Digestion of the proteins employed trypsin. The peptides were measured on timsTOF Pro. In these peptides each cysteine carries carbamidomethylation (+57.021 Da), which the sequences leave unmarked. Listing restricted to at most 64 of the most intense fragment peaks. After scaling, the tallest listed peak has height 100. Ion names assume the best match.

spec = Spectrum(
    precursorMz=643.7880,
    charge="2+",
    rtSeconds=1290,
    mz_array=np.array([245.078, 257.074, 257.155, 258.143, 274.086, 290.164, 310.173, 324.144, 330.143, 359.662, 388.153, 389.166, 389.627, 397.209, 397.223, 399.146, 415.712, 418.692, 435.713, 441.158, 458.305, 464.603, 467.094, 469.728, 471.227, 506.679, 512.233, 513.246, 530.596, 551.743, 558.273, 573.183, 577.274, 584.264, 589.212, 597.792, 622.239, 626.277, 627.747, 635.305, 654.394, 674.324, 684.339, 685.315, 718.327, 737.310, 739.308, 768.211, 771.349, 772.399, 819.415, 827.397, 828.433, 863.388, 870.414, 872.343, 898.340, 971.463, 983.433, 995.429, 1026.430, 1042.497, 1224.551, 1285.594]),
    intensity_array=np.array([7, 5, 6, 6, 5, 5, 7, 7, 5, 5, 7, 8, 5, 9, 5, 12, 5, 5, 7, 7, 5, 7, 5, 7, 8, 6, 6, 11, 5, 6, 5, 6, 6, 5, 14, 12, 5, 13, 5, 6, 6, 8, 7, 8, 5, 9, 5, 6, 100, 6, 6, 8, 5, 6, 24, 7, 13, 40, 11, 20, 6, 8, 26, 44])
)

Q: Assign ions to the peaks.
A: {"310.173": "y2", "397.209": "y3", "512.233": "y4", "771.349": "y7", "870.414": "y8", "435.713": "y8++", "971.463": "y9", "1042.497": "y10", "245.078": "b2", "513.246": "y10-NH3++", "577.274": "y11-H2O++", "399.146": "b4-H2O", "258.143": "int. VSA"}

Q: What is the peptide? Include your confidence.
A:
  DEATVSATDSYK (prob. 99%)

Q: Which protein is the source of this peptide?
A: CD166 antigen homolog A-like isoform X1 (LOC113054364, A0A6P6KTT6, Carassius auratus), residues 73 to 84.

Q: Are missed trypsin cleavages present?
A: No missed cleavages.

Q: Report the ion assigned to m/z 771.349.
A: m/z 771.349 represents y7, namely the last 7 residues (SATDSYK), charge 1+.

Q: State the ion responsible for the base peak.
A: m/z: 771.349 | Ion: y7 | Description: the last 7 residues (SATDSYK), charge 1+